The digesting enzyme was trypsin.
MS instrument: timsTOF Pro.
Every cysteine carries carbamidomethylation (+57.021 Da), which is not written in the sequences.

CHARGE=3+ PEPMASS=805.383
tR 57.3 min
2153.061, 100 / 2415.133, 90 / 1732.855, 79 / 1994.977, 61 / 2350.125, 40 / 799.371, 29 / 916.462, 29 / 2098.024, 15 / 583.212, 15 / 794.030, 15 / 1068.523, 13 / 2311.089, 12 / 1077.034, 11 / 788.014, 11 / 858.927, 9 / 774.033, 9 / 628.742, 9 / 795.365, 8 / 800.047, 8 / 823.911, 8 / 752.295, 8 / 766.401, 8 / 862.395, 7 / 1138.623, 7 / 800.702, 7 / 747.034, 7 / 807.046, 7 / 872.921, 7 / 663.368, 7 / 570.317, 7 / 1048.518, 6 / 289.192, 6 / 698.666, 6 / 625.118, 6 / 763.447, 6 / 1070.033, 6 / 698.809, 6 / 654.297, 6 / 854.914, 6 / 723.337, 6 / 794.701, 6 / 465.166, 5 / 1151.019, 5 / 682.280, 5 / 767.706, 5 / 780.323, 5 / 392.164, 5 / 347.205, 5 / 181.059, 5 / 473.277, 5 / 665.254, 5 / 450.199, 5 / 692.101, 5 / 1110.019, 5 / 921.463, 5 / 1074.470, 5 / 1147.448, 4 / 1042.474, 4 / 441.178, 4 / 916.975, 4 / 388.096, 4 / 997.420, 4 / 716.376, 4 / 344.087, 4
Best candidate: NM(ox)GTYVSNTYEGRYVAGFVAAK
Assignment confidence: 0.90
Molecular formula: C107H160N28O34S
Observed mass: 2413.127 Da
Order taken from the database: N1-M2, S7-N8, T9-Y10, G12-V15, A16-K22
What each peak is:
2153.061, 100 "y20+" / 2415.133, 90 "unknown" / 1732.855, 79 "y16+" / 1994.977, 61 "y18+" / 2350.125, 40 "unknown" / 799.371, 29 "parent-H2O+++" / 916.462, 29 "y17++" / 2098.024, 15 "unknown" / 583.212, 15 "b5+" / 794.030, 15 "unknown" / 1068.523, 13 "y20-NH3++" / 2311.089, 12 "unknown" / 1077.034, 11 "y20++" / 788.014, 11 "unknown" / 858.927, 9 "unknown" / 774.033, 9 "unknown" / 628.742, 9 "unknown" / 795.365, 8 "unknown" / 800.047, 8 "unknown" / 823.911, 8 "unknown" / 752.295, 8 "b7-NH3+" / 766.401, 8 "y14++" / 862.395, 7 "unknown" / 1138.623, 7 "y11+" / 800.702, 7 "unknown" / 747.034, 7 "unknown" / 807.046, 7 "unknown" / 872.921, 7 "unknown" / 663.368, 7 "y7+" / 570.317, 7 "unknown" / 1048.518, 6 "y19++" / 289.192, 6 "unknown" / 698.666, 6 "unknown" / 625.118, 6 "unknown" / 763.447, 6 "unknown" / 1070.033, 6 "unknown" / 698.809, 6 "unknown" / 654.297, 6 "unknown" / 854.914, 6 "unknown" / 723.337, 6 "unknown" / 794.701, 6 "unknown" / 465.166, 5 "unknown" / 1151.019, 5 "unknown" / 682.280, 5 "b6+" / 767.706, 5 "unknown" / 780.323, 5 "unknown" / 392.164, 5 "unknown" / 347.205, 5 "unknown" / 181.059, 5 "unknown" / 473.277, 5 "unknown" / 665.254, 5 "b6-NH3+" / 450.199, 5 "unknown" / 692.101, 5 "unknown" / 1110.019, 5 "unknown" / 921.463, 5 "unknown" / 1074.470, 5 "unknown" / 1147.448, 4 "b10+" / 1042.474, 4 "unknown" / 441.178, 4 "unknown" / 916.975, 4 "unknown" / 388.096, 4 "unknown" / 997.420, 4 "unknown" / 716.376, 4 "unknown" / 344.087, 4 "unknown"